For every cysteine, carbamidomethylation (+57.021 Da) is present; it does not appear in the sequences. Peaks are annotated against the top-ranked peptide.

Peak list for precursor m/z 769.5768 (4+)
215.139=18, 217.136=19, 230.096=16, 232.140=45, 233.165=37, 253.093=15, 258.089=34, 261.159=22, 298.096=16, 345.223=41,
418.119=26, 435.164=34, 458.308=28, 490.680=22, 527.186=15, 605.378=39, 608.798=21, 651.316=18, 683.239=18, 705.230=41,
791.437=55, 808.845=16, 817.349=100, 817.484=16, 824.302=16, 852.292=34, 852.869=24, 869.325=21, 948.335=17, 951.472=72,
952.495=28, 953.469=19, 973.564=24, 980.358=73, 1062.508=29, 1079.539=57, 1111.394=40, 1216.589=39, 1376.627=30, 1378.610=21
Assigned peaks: 232.140 y2 +GR; 345.223 y3 +I; 458.308 y4 +I; 605.378 y5 +F; 791.437 y7 +GE; 951.472 y8 +C; 1079.539 y9 +Q; 1216.589 y10 +H; 608.798 y10++; 1376.627 y11 +C; 817.349 y13++ +PC; 852.869 y14++ +A; 705.230 b5; 852.292 b6 +F; 980.358 b7 +Q; 490.680 b7++; 1111.394 b8 +M; 824.302 b19+++; 1062.508 y9-NH3; 808.845 y13-NH3++; 230.096 PC-CO internal; 233.165 LF-CO internal; 253.093 HD internal; 258.089 PC internal; 261.159 LF internal; 298.096 CH internal; 418.119 PCC internal; 683.239 PCCHQ internal
Suggested sequence: YCEHDFQMLFAPCCHQCGEFIIGR, 99%
Modifications: only the fixed ones
Elemental formula: C133H191N37O38S5
Theoretical neutral mass: 3074.2754 Da
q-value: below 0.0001
Stretches of unproven order: Y1-D5, L9-F10, P12-C13, G18-E19, G23-R24

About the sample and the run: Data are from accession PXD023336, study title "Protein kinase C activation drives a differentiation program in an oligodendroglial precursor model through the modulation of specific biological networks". The sample was taken from Homo sapiens. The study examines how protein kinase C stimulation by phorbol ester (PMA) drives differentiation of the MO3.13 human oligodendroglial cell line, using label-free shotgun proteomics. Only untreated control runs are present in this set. Sample details: strain: MO3.13 oligodendroglial cell line; material: cells; treatment: untreated control; medium: DMEM high glucose with 10% FBS. Peptides were produced with trypsin as the protease. Spectra were acquired by HCD fragmentation; the instrument was Q Exactive.